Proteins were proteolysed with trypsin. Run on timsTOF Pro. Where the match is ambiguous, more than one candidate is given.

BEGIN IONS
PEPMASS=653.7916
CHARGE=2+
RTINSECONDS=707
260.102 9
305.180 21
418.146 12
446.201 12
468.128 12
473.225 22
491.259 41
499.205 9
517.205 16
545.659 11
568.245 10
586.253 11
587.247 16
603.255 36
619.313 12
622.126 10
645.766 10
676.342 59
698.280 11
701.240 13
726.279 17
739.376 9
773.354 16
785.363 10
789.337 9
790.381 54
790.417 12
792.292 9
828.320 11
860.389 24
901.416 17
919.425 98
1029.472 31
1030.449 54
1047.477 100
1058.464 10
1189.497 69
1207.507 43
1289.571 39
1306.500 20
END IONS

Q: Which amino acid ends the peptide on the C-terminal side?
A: K, lysine.

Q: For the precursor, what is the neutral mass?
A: 1305.569 Da, from (m/z − 1.00728) × 2.

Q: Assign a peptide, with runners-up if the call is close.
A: VC(+57.02)QENGQWTGK (prob. 99%)

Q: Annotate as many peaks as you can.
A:
b2	260.102
y3	305.180
y4	491.259
b4	517.205
y5	619.313
y6	676.342
y7-17	773.354
y7	790.381
y8-18	901.416
y8	919.425
y9-18	1029.472
y9-17	1030.449
y9	1047.477
y10-18	1189.497
y10	1207.507

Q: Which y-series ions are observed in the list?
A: y3, y4, y5, y6, y7, y8, y9 and y10.

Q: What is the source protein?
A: C3/C5 convertase (LOC116064868, A0A8C9YEC5, Sander lucioperca), residues 194 to 204.